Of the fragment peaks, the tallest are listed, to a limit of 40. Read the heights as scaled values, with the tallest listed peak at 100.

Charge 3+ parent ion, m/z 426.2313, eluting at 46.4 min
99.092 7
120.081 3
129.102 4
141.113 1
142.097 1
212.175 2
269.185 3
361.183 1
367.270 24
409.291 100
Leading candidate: QWFVNLKGER
Posterior probability: 60%
Precursor neutral mass: 1275.672 Da
Identified fragments: 120.081 is immonium F; 361.183 is y3

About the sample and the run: In terms of species, the sample is from Mus musculus. The proteins underwent trypsin digestion. Run on Q Exactive HF-X, fragmented with HCD.